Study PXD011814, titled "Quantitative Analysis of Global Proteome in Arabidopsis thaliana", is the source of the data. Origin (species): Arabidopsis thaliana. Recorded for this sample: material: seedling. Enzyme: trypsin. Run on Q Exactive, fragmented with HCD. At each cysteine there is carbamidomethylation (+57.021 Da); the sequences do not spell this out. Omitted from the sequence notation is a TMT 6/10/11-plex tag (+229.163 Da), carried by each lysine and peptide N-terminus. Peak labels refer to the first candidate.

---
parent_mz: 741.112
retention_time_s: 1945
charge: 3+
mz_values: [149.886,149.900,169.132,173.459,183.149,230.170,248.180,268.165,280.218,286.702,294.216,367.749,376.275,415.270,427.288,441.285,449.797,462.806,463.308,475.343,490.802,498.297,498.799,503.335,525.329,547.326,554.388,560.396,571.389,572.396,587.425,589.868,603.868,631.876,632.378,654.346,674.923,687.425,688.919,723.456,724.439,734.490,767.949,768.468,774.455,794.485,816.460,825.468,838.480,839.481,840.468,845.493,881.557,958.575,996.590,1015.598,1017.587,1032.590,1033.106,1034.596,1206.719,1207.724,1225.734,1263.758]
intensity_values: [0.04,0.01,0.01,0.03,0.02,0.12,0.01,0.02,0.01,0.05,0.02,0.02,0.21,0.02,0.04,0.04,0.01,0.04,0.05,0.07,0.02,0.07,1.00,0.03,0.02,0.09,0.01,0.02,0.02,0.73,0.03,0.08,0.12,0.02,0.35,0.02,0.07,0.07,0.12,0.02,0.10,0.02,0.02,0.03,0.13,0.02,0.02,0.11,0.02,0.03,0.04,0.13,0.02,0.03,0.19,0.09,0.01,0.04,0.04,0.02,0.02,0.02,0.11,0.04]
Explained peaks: y1 +K (376.28) | y2 +V (475.34) | y3 +P (572.40) | y3^2 (286.70) | y4 +D (687.43) | y5 +S (774.46) | y6 +A (845.49) | y7 +L (958.58) | y8 +G (1015.60) | y10 +PL (1225.73) | b1 +K (587.43) | b1^2 (294.22) | b2 +F (734.49) | b2^2 (367.75) | b3 +F (881.56) | b3^2 (441.29) | b4 +D (996.59) | b4^2 (498.80) | b5^2 +P (547.33) | b6 +L (1206.72) | b6^2 (603.87) | b7 +G (1263.76) | b7^2 (632.38) | b8^2 +L (688.92) | b9^2 +A (724.44) | b10^2 +S (767.95) | b11^2 +D (825.47) | y3-H2O (554.39) | y10-H2O (1207.72) | b11-H2O^2 (816.46) | PLG internal (268.17) | whole tag (230.17)
Putative peptide: KFFDPLGLASDPVK [0.99]
PTMs: only the fixed ones; Theoretical neutral mass: 2220.3127 Da; Matched intensity: 82%; Bonds covered: 13 of 13; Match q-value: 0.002; Protein match: Chlorophyll a-b binding protein CP29.2, chloroplastic (LHCB4.2, Q9XF88); Organism: Arabidopsis thaliana; Measured neutral mass: 2220.314 Da; Residues whose order the peaks leave open: none